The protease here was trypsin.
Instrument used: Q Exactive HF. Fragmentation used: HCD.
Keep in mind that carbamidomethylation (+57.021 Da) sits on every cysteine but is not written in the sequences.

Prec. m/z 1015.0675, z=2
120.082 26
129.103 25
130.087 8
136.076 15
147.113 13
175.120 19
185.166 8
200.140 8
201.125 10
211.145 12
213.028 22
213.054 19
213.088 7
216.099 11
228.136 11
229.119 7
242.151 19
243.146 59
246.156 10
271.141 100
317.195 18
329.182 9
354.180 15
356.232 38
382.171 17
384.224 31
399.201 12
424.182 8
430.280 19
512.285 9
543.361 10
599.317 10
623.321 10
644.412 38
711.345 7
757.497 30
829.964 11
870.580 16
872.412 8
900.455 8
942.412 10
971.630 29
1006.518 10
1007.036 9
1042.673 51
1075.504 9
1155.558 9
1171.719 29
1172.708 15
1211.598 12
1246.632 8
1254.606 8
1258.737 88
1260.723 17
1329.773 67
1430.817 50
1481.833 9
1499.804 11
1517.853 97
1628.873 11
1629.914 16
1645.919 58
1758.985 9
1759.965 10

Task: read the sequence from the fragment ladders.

Charge 2+ and m/z 1015.0675 put the neutral mass of the precursor at 2028.120 Da.

y ladder as read from the C-terminus, with water plus a proton (19.018) as the base:
y1 175.120: +156.102 = R
y2 246.156: +71.036 = A
y3 317.195: +71.039 = A
y4 430.280: +113.085 = L/I
y5 543.361: +113.081 = L/I
y6 644.412: +101.051 = T
y7 757.497: +113.085 = L/I
y8 870.580: +113.083 = L/I
y9 971.630: +101.050 = T
y10 1042.673: +71.043 = A
y11 1171.719: +129.046 = E
y12 1258.737: +87.018 = S
y13 1329.773: +71.036 = A
y14 1430.817: +101.044 = T
y15 1517.853: +87.036 = S
y16 1645.919: +128.066 = Q
y17 1758.985: +113.066 = L/I
How far from the last y ion to MH+? 270.14 = a mass that would fit N + R

Series: b; read from: N-terminus; start: a proton (1.007):
b(n) 271.141: +270.134 = a mass that would fit N + R
b(n) 384.224: +113.083 = L/I
b(n) 512.285: +128.061 = Q
b(n) 599.317: +87.032 = S

The steps fix [gap 270.134]LQSTASEATLLTLLAAR, where a mass stands for residues that they leave open. Mass does not tell L from I, so L stands for either.

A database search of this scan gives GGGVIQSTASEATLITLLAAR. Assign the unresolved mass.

The gap of 270.134 is GGGV, calculated 270.133.
Its calculated mass is 2028.122 Da, and the precursor gives 2028.120.

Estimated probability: 99%
Fragment annotation:
271.141 b4
1517.853 y15
1258.737 y12
1329.773 y13
243.146 a4
1645.919 y16
1042.673 y10
1430.817 y14
644.412 y6
356.232 a5
384.224 b5
757.497 y7
971.630 y9
1171.719 y11
242.151 int. IQ
430.280 y4
175.120 y1
317.195 y3
870.580 y8
1628.873 y16-NH3
216.099 int. QS
543.361 y5
246.156 y2
599.317 b7
512.285 b6
1758.985 y17
329.182 int. IQS